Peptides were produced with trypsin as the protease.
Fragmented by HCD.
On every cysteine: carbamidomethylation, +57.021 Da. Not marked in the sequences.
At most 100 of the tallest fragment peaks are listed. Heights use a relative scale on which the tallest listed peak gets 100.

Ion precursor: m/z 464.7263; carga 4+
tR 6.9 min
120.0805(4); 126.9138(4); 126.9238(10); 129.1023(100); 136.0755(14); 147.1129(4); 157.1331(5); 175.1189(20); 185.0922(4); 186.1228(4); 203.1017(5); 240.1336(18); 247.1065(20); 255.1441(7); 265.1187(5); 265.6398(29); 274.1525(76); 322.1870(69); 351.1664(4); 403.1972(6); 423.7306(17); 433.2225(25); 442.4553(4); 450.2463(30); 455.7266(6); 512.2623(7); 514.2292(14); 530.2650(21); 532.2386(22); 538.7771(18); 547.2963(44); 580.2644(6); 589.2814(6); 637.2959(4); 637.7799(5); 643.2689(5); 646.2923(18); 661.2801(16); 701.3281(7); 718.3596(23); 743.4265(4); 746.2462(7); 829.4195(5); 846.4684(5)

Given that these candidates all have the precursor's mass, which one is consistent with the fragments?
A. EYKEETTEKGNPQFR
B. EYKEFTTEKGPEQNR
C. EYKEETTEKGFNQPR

Answer A: EYKEETTEKGNPQFR.

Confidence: very strong
Peak annotations: [(120.0805, "imm F"), (136.0755, "imm Y"), (175.1189, "y1+"), (185.0922, "internal TT-H2O"), (186.1228, "internal KG"), (203.1017, "internal TT"), (265.1187, "a2+"), (265.6398, "y4-NH3++"), (274.1525, "y4++"), (322.1870, "y2+"), (351.1664, "y6-NH3++"), (403.1972, "b3-H2O+"), (423.7306, "y7++"), (433.2225, "y3-NH3+"), (450.2463, "y3+"), (530.2650, "y4-NH3+"), (532.2386, "b4-H2O+"), (538.7771, "y9++"), (547.2963, "y4+"), (646.2923, "b11-H2O++"), (661.2801, "b5-H2O+"), (701.3281, "y6-NH3+"), (718.3596, "y6+"), (829.4195, "y7-NH3+"), (846.4684, "y7+")]